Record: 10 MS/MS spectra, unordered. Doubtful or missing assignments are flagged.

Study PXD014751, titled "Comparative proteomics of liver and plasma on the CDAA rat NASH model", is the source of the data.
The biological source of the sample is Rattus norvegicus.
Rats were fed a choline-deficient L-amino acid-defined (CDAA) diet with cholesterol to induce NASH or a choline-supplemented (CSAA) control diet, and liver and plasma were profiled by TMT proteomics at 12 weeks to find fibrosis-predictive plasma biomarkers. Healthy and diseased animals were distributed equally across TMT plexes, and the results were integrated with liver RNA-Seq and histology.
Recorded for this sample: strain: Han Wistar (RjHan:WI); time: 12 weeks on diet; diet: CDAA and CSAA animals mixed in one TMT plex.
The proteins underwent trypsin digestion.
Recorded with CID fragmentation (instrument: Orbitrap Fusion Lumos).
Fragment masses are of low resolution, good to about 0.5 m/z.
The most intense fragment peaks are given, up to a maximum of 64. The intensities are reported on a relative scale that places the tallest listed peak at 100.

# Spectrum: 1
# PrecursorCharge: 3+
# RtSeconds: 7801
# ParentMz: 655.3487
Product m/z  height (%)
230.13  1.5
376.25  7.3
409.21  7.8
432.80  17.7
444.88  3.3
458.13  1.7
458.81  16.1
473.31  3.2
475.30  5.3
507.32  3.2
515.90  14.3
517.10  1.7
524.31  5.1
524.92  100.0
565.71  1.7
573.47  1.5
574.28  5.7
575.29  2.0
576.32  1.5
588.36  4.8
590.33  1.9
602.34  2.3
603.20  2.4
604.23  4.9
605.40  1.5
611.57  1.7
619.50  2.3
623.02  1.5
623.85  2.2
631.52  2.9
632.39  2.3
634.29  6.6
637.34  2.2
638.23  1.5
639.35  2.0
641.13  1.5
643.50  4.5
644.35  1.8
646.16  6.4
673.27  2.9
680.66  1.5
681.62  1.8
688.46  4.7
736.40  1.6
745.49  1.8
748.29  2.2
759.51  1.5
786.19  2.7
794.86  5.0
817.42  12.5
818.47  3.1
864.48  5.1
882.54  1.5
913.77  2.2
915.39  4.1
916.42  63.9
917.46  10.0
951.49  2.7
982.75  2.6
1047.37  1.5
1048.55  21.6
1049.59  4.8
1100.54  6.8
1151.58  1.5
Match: [TMT6plex]-DATANDVPSPYEVK[TMT6plex]
P(correct): 99%
Ions assigned: 376.25 = y1+, 432.80 = y5++, 458.81 = b7++, 475.30 = y2+, 507.32 = b8++, 515.90 = y7-H2O++, 524.92 = y7++, 574.28 = y8++, 588.36 = b4+, 604.23 = y3+, 605.40 = y3+ isotope, 794.86 = b13++, 817.42 = b6+, 818.47 = b6+ isotope, 864.48 = y5+, 916.42 = b7+, 917.46 = b7+ isotope, 951.49 = y6+, 1048.55 = y7+, 1049.59 = y7+ isotope, 1100.54 = b9+

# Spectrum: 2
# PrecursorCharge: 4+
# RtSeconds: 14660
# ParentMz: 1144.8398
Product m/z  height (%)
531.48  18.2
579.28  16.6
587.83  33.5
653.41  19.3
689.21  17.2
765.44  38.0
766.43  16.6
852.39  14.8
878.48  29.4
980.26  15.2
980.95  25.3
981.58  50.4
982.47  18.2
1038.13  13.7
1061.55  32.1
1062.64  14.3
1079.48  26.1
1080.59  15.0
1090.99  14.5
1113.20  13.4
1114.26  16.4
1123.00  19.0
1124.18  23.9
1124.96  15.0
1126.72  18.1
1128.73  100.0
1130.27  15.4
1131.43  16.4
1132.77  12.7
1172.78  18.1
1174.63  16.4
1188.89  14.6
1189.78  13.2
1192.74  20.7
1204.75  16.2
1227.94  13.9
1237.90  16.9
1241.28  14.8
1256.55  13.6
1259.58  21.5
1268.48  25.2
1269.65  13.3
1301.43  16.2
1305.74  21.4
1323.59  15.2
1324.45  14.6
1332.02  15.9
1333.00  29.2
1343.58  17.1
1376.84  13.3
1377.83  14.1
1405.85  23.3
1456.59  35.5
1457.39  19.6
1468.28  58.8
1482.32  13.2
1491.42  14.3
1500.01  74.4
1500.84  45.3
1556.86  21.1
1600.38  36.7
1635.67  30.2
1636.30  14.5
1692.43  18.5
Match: [TMT6plex]-YSVWIGGSILASLSTFQQM[Oxidation]WISK[TMT6plex]QEYDESGPSIVHR via the M+2 peak
P(correct): 95%
Ions assigned: 579.28 = b3+, 765.44 = y7+ or b4+, 852.39 = y8+, 878.48 = b5+, 981.58 = y9+, 982.47 = y9+ isotope, 1061.55 = b8-H2O+, 1062.64 = b8-H2O+ isotope, 1079.48 = b8+ or y10-NH3+, 1128.73 = y27+++, 1174.63 = b9-H2O+, 1192.74 = b9+, 1259.58 = y11+, 1268.48 = y19++, 1305.74 = b10+, 1333.00 = y33+++, 1376.84 = b11+, 1377.83 = b11+ isotope, 1405.85 = y21++, 1456.59 = y22++, 1500.01 = y23++, 1635.67 = y26++

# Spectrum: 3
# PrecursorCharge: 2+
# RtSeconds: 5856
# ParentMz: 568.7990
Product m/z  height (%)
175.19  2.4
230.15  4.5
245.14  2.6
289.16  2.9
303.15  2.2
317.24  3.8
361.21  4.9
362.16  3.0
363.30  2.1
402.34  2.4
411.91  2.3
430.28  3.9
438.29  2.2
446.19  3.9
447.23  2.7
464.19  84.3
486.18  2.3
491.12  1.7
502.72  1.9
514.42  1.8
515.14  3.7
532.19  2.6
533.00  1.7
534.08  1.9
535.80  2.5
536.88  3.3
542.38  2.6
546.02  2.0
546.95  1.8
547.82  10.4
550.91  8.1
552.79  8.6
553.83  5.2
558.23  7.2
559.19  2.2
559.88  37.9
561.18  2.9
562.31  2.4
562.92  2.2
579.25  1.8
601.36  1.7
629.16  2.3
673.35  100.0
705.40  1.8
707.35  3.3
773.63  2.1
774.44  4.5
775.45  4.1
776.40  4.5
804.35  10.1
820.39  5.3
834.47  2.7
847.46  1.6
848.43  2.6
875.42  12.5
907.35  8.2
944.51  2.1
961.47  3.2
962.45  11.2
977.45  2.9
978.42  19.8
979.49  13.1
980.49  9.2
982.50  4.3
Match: [TMT6plex]-SLQDMASR
P(correct): 99%
Ions assigned: 175.19 = y1+, 245.14 = y2-NH3+, 289.16 = a1+, 317.24 = b1+, 402.34 = a2+, 430.28 = b2+, 446.19 = y4-H2O+, 464.19 = y4+, 558.23 = b3+, 559.19 = b3+ isotope, 559.88 = parent-H2O++, 561.18 = y5-H2O+, 673.35 = b4+, 707.35 = y6+, 776.40 = a5+, 804.35 = b5+, 820.39 = y7+, 875.42 = b6+, 944.51 = b7-H2O+, 962.45 = b7+

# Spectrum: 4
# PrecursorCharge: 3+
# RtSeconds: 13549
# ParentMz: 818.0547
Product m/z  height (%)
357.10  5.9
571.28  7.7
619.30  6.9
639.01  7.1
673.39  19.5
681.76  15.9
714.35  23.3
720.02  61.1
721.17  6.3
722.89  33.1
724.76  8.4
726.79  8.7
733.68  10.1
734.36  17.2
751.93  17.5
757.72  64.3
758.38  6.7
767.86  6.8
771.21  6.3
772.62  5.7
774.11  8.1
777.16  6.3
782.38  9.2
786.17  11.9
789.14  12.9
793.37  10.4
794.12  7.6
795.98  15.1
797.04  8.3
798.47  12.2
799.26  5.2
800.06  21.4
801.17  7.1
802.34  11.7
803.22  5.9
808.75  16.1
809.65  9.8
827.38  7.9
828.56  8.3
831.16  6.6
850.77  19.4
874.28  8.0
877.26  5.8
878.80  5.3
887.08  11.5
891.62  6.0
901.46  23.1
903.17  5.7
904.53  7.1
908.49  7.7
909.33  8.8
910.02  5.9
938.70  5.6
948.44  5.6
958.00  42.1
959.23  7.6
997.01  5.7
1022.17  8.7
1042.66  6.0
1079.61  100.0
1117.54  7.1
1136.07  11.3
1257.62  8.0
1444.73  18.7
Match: [TMT6plex]-ENDDVVSEDLVQQDVQDLY
P(correct): 90%
Ions assigned: 571.28 = b3-NH3+, 619.30 = y5-H2O+, 673.39 = b10++, 722.89 = b11++, 734.36 = y6-H2O+, 802.34 = b5+, 803.22 = b5+ isotope, 850.77 = b13++, 901.46 = b6+, 908.49 = b14++, 958.00 = b15++, 1022.17 = b16++, 1079.61 = b17++, 1117.54 = b8+, 1136.07 = b18++, 1444.73 = b11+

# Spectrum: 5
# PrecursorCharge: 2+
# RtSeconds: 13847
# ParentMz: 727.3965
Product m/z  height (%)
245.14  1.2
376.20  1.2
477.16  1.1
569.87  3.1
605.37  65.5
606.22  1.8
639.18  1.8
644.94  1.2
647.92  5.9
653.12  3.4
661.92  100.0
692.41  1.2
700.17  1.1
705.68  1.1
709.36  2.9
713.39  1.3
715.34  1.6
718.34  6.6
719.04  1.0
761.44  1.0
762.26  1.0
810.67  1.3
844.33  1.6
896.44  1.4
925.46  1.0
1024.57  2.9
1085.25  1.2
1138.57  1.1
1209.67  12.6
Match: [TMT6plex]-LGEYGFQNALI
P(correct): 45%
Alternative assignments: [TMT6plex]-LGEYGFQNAIL, 45%
Leucine and isoleucine cannot be told apart here.
Ions assigned under the best match: 692.41 = b4+, 718.34 = parent-H2O++, 896.44 = b6+, 1024.57 = b7+, 1138.57 = b8+, 1209.67 = b9+

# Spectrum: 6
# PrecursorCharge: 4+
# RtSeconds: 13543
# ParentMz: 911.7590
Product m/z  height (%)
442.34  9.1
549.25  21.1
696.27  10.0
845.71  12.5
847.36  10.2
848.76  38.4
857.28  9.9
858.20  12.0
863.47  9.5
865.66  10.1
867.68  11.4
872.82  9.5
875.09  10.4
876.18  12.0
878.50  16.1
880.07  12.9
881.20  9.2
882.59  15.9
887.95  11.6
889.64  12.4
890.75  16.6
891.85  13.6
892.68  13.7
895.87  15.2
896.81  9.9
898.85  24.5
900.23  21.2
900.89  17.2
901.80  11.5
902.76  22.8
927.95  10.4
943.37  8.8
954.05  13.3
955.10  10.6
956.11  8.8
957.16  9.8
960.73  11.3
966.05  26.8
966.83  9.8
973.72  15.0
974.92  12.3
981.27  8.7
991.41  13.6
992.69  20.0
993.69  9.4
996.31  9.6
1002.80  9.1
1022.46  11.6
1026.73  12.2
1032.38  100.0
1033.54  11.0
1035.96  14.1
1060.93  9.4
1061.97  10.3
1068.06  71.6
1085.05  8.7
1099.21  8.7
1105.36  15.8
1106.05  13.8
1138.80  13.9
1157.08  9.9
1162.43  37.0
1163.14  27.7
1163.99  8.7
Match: [TMT6plex]-VIPELN[Deamidated]GK[TMT6plex]LTGMAFRVPTPNVSVVDLTC[Carbamidomethyl]R via the M+1 peak
P(correct): 40%
Alternative assignments: [TMT6plex]-VIPELNGK[TMT6plex]LTGMAFRVPTPNVSVVDLTC[Carbamidomethyl]R via the M+2 peak, 15%; another sequence or form, 45%
Either deamidation, or the instrument picked a heavier isotope.
Ions assigned under the best match: 442.34 = b2+, 549.25 = y4+, 857.28 = y15++ or b12++, 878.50 = b6-H2O+, 892.68 = b13++, 966.05 = y17++ or b14++, 1032.38 = b25+++, 1068.06 = y27+++, 1162.43 = y10+

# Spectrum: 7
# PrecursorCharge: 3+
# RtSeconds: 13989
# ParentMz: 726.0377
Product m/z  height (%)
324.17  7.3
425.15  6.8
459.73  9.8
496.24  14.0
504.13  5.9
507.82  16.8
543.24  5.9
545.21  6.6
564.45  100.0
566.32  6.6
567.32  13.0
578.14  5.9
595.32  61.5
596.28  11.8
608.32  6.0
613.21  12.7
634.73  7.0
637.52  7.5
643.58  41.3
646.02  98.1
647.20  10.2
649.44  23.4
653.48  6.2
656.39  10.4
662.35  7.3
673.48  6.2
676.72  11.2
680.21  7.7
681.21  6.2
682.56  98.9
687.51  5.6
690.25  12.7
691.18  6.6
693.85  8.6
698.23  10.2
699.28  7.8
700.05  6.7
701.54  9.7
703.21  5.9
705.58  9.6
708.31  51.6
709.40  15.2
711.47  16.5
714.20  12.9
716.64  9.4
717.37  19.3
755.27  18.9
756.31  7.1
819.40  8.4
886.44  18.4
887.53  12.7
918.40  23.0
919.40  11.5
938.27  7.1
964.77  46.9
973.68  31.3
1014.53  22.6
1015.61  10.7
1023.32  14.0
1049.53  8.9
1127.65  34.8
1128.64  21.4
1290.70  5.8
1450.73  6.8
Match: [TMT6plex]-EAILNDEIYC[Carbamidomethyl]PPETAVL
P(correct): 90%
Ions assigned: 543.24 = b3+, 564.45 = b8++, 646.02 = b9++, 656.39 = b4+, 708.31 = y7-H2O+, 709.40 = y7-H2O+ isotope, 886.44 = y8+, 938.27 = b14++, 964.77 = b15-H2O++, 973.68 = b15++, 1014.53 = b7+, 1015.61 = b7+ isotope, 1023.32 = b16++, 1049.53 = y9+, 1127.65 = b8+, 1128.64 = b8+ isotope, 1290.70 = b9+, 1450.73 = b10+

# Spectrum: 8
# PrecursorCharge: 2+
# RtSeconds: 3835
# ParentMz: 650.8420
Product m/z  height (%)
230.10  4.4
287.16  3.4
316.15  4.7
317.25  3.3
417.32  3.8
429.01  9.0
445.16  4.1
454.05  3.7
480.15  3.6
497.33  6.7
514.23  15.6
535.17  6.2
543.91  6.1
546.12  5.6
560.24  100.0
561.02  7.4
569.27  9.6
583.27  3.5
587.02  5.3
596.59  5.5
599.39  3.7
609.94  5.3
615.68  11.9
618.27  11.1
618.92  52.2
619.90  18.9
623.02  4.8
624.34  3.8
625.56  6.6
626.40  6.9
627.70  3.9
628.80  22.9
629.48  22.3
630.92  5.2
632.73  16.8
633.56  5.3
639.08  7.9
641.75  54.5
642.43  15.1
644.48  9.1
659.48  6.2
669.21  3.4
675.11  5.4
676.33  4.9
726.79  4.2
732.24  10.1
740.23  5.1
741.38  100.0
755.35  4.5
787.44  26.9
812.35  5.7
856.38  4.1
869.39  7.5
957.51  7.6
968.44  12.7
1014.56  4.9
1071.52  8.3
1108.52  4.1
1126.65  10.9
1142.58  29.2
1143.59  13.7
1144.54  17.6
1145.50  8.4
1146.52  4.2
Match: [TMT6plex]-GGPQGDAGVTGR
P(correct): 99%
Ions assigned: 287.16 = b1+, 560.24 = y6+, 569.27 = b4+, 626.40 = b5+, 641.75 = parent-H2O++, 732.24 = y8+, 741.38 = b6+, 812.35 = b7+, 869.39 = b8+, 957.51 = y10+, 968.44 = b9+, 1014.56 = y11+, 1108.52 = b11-H2O+, 1126.65 = b11+

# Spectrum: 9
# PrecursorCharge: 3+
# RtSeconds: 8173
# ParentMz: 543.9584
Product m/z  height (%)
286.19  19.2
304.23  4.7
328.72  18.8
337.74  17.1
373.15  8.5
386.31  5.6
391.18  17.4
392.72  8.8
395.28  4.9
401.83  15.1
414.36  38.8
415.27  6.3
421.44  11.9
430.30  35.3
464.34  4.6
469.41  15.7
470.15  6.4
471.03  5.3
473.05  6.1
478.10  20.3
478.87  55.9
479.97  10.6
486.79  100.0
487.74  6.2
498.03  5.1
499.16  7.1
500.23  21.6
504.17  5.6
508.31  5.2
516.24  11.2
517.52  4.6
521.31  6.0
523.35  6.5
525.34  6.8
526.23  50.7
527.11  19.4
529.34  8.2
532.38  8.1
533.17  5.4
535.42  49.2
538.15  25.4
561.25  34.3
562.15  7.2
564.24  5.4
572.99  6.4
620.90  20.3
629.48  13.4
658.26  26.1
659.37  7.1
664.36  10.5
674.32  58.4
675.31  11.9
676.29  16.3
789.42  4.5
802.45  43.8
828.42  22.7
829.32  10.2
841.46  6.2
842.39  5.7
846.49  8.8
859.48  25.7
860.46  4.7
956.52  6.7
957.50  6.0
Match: unidentified

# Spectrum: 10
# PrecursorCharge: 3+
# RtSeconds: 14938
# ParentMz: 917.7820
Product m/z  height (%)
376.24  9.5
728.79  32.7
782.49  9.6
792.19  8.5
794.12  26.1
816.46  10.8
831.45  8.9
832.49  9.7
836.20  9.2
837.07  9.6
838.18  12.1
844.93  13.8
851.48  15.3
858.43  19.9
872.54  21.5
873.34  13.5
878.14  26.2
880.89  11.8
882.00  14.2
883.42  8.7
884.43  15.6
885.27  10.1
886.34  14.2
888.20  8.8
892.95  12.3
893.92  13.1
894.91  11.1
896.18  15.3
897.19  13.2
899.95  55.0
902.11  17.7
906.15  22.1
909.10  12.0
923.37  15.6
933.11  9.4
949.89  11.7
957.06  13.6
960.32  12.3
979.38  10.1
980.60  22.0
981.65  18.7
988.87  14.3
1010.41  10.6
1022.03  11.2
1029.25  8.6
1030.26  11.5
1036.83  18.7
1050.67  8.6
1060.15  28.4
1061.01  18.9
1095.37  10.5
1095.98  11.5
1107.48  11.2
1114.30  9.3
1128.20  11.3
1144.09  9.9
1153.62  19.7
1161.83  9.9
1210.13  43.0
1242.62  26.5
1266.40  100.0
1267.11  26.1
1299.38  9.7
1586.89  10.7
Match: [TMT6plex]-LFC[Carbamidomethyl]SGSVSSATFLESC[Carbamidomethyl]GVADLITT
P(correct): 60%
Alternative assignments: another sequence or form, 40%
Ions assigned: 728.79 = b12-H2O++, 794.12 = b13++, 858.43 = b14++, 902.11 = b15++, 980.60 = b7+, 1010.41 = b17++, 1060.15 = b18++, 1095.98 = b19++, 1266.40 = b22++, 1586.89 = b13+